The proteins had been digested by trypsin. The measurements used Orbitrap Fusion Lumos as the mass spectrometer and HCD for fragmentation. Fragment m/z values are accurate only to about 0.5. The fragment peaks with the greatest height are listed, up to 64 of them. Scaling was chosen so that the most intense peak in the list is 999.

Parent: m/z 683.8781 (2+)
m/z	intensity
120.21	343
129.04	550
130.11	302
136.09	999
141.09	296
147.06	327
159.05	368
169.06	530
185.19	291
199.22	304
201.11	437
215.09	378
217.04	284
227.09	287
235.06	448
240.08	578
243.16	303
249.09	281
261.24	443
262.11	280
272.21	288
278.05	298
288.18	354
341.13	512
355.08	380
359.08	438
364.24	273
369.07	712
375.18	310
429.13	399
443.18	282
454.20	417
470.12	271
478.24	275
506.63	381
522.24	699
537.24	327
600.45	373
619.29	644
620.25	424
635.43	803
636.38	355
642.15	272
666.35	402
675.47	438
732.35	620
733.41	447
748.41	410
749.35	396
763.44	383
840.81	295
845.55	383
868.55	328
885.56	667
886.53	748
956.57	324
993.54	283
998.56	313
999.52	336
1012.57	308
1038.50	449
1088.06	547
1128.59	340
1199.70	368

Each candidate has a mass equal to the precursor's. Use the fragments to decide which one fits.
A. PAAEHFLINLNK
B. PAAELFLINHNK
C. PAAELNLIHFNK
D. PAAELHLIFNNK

Answer: D
Count the b and y ions that match: 9 for A, 9 for B, 9 for C and 15 for D.

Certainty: 99%
Annotated peaks: 147.06 = y(1); 261.24 = y(2); 375.18 = y(3); 522.24 = y(4); 748.41 = y(6); 885.56 = y(7); 443.18 = y(7)²⁺; 998.56 = y(8); 169.06 = b(2); 240.08 = b(3); 369.07 = b(4); 619.29 = b(6); 732.35 = b(7); 845.55 = b(8); 129.04 = y(1)-H2O; 243.16 = y(2)-H2O; 141.09 = a(2); 635.43 = y(5) or y(11)²⁺